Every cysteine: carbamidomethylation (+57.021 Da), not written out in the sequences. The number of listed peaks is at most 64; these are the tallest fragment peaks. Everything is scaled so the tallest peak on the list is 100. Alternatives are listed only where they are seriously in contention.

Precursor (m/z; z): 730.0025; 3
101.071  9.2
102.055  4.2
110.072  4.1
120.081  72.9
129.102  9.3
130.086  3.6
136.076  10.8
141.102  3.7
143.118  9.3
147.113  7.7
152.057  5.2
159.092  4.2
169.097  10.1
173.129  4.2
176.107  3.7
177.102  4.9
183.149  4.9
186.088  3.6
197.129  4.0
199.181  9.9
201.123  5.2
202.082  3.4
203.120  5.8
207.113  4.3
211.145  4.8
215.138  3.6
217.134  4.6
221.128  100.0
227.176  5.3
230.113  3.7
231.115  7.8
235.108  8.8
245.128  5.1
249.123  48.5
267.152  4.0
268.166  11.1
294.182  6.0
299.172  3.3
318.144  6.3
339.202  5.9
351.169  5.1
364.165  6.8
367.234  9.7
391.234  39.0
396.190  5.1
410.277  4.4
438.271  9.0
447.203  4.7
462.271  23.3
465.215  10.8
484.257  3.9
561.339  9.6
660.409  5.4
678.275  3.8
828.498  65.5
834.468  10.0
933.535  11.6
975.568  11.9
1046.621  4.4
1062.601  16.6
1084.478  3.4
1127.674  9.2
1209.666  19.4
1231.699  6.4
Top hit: unassigned
Measured neutral mass: 2186.986 Da

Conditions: The analysed material came from Mus musculus. The enzyme used for digestion was trypsin. MS/MS acquired on timsTOF. These are deconvoluted peaks, so an ion of higher charge, the precursor included, can appear at its 1+ m/z.